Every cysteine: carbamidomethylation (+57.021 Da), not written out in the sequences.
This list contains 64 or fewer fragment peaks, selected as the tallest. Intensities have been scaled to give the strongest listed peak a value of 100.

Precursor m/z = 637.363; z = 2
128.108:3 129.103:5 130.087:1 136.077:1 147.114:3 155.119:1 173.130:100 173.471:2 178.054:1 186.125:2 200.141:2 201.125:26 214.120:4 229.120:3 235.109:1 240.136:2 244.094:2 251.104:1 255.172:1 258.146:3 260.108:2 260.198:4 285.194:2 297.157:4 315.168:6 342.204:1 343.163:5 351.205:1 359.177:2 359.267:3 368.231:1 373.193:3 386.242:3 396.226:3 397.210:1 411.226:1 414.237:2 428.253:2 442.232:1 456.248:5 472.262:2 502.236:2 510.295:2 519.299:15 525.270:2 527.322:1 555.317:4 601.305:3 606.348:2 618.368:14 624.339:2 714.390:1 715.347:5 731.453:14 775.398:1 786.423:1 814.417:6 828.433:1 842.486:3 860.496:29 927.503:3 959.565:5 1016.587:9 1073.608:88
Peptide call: TVGGVEIVCVLK
Confidence: 0.99
Molecular formula: C56H100N14O17S
Theoretical neutral mass: 1272.7112 Da
Intensity explained: 85%
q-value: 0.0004
Protein: DUF3326 domain-containing protein (KsCSTR_15680, Q1Q1N7)
Position in protein: 110-121
Measured neutral mass: 1272.711 Da
Residues whose order the peaks leave open: T1-V2
Marked peaks:
m/z 129.103: y1-H2O+
m/z 130.087: y1-NH3+
m/z 147.114: y1+
m/z 173.130: a2+
m/z 201.125: b2+
m/z 214.120: internal VGG
m/z 229.120: internal VE
m/z 240.136: b3-H2O+
m/z 258.146: b3+
m/z 260.108: internal VC
m/z 260.198: y2+
m/z 297.157: b4-H2O+
m/z 315.168: b4+
m/z 342.204: internal VEI
m/z 343.163: internal GGVE
m/z 359.177: internal VCV
m/z 359.267: y3+
m/z 373.193: internal IVC
m/z 386.242: a5+
m/z 396.226: b5-H2O+
m/z 414.237: b5+
m/z 472.262: internal IVCV
m/z 502.236: internal EIVC
m/z 519.299: y4+
m/z 525.270: b6-H2O+
m/z 618.368: y5+
m/z 731.453: y6+
m/z 842.486: y7-H2O+
m/z 860.496: y7+
m/z 959.565: y8+
m/z 1016.587: y9+
m/z 1073.608: y10+

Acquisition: organism=Candidatus Kuenenia stuttgartensis. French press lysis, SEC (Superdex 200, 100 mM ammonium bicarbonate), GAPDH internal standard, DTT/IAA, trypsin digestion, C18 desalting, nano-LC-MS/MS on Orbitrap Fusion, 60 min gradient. Conditions of this sample: run type: fraction series; strain: CSTR1; material: cell extract; extract: size exclusion fraction F18 (0.5 mL); fraction: F18. The digesting enzyme was trypsin. Precursors were fragmented using HCD; instrument: Orbitrap Fusion.